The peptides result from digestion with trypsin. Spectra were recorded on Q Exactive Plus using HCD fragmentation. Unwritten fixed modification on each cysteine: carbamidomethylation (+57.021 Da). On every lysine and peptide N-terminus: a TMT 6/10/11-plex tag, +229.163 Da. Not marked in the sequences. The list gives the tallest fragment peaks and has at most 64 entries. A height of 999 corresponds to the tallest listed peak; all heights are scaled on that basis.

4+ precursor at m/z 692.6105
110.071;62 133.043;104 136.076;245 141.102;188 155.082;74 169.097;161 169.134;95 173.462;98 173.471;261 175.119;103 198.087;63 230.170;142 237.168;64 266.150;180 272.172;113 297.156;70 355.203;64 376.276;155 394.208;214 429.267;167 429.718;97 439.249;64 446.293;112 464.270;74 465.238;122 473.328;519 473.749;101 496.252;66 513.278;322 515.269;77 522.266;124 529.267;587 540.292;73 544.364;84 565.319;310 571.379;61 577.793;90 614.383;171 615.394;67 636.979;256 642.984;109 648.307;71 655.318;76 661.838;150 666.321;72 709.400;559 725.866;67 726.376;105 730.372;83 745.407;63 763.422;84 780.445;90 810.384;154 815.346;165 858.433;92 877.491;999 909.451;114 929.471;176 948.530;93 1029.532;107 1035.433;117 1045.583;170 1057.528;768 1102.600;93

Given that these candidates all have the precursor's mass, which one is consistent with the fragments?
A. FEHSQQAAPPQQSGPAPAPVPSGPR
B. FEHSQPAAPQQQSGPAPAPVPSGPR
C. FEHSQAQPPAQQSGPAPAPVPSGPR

Answer C: FEHSQAQPPAQQSGPAPAPVPSGPR. Matched b and y fragment ions: 18 for A, 16 for B and 20 for C.

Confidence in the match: 0.99
Peaks accounted for: 877.491 y9; 1057.528 b7; 529.267 b7 2+; 709.400 y7; 513.278 y5; 394.208 int. AQPP; 141.102 int. PA-CO; 266.150 int. PPA; 929.471 b6; 1045.583 y11; 169.097 int. PA; 661.838 b10 2+; 230.170 cleaved tag; 522.266 int. PPAQQ; 465.238 b6 2+; 272.172 y2; 1029.532 a7; 175.119 y1; 429.718 b5 2+; 1102.600 y12; 948.530 y10; 858.433 b5; 577.793 b8 2+; 730.372 b4; 155.082 int. GP; 297.156 int. AQP; 725.866 b11 2+; 496.252 y5-NH3; 355.203 y7 2+; 439.249 y9 2+; 110.071 immonium H